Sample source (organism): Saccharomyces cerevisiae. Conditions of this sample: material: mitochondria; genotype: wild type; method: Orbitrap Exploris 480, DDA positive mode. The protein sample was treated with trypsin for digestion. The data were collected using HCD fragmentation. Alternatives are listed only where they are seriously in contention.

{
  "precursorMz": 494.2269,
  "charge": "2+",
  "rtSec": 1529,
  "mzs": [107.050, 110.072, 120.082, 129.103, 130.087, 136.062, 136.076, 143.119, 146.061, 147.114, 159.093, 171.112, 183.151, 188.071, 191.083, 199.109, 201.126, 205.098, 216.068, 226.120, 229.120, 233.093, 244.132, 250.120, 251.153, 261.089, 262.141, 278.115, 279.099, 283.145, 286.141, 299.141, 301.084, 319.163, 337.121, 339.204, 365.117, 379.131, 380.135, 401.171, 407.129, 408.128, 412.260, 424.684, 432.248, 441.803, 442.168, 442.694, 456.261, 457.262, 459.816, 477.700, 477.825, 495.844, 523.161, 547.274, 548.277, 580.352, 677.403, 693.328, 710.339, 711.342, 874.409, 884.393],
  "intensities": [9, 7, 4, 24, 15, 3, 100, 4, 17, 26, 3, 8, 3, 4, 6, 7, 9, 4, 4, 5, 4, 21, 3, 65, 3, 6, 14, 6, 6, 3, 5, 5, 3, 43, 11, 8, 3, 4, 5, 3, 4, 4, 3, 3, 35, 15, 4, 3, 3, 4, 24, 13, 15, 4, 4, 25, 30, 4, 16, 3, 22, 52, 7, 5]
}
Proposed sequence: NYYDIGDK - firm, 99%
Chemical formula: C44H62N10O16
Cleavages seen: 6 of 7
Protein's organism: Saccharomyces cerevisiae
Order not fixed by the main ion series: N1-Y2
Peak annotations: 136.076 -> imm. Y | 250.120 -> a2 | 319.163 -> y3 | 432.248 -> y4 | 147.114 -> y1 | 547.274 -> y5 | 129.103 -> y1-H2O | 710.339 -> y6 | 130.087 -> y1-NH3 | 262.141 -> y2 | 201.126 -> int DI-CO | 171.112 -> int IG | 278.115 -> b2 | 279.099 -> int YD | 261.089 -> b2-NH3 | 286.141 -> int DIG | 229.120 -> int DI | 143.119 -> int IG-CO | 244.132 -> y2-H2O | 401.171 -> int DIGD